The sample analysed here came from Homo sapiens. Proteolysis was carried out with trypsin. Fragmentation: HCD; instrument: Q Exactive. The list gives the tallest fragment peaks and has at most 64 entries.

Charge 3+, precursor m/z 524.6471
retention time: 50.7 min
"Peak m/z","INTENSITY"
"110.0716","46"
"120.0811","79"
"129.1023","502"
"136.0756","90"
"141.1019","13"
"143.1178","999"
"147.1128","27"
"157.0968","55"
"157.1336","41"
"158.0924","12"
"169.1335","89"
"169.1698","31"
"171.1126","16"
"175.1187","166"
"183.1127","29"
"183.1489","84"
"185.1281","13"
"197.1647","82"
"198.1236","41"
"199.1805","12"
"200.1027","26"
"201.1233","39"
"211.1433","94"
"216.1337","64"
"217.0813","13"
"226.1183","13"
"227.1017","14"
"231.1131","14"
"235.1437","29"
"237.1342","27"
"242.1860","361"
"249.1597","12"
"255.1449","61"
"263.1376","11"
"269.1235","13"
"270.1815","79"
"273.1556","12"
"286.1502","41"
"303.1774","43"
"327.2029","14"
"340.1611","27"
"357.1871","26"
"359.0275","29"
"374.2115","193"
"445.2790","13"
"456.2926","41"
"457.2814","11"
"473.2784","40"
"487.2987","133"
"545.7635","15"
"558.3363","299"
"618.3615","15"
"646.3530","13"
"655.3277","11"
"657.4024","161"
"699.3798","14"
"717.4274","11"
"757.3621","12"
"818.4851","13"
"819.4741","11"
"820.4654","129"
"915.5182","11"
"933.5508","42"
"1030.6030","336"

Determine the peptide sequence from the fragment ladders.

Precursor (3+) at m/z 524.6471: neutral mass 1570.919 Da.

We read the y series from the C-terminus, starting from water plus a proton (19.018):
y1 175.1187: +156.1009 = R
y2 303.1774: +128.0587 = Q
y3 374.2115: +71.0341 = A
y4 487.2987: +113.0872 = L/I
y5 558.3363: +71.0376 = A
y6 657.4024: +99.0661 = V
y7 820.4654: +163.0630 = Y
y8 933.5508: +113.0854 = L/I
y9 1030.6030: +97.0522 = P
MH+ - last y ion: 541.32 = an unread stretch

From the N-terminus, the b series, with one proton (1.007) as its origin:
b1 171.1126: +170.1053 = L/I with the terminal +57.02
b2 270.1815: +99.0689 = V
b3 327.2029: +57.0214 = G

b 327.2029 plus y 1030.6030 differs from the neutral mass plus two protons by 215.13 = perhaps K + S (order unknown)

The steps fix (+57.02)-LVG[215.13]PLYVALAQR, where a mass stands for residues that they leave open. Each L may be isoleucine.

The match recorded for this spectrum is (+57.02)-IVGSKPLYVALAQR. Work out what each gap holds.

215.13 = SK (calculated 215.127)
Peptide mass: 1570.920 Da (calculated).

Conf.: fairly confident
Peak assignments: a1 (143.1178); int VG-CO (129.1023); a2 (242.1860); y9 (1030.6030); y5 (558.3363); y3 (374.2115); y1 (175.1187); y6 (657.4024); y4 (487.2987); y7 (820.4654); int PL (211.1433); immonium Y (136.0756); int PL-CO (183.1489); b2 (270.1815); int SK (216.1337); int GSK-H2O (255.1449); int VG (157.0968); y2 (303.1774); y8 (933.5508); int SK-H2O (198.1236); int AL-CO (157.1336); y2-NH3 (286.1502); int PLYV (473.2784); int YV-CO (235.1437); y3-NH3 (357.1871); int AQ (200.1027); b1 (171.1126); b3 (327.2029); int AL (185.1281); y1-NH3 (158.0924); int GSK (273.1556); int YV (263.1376)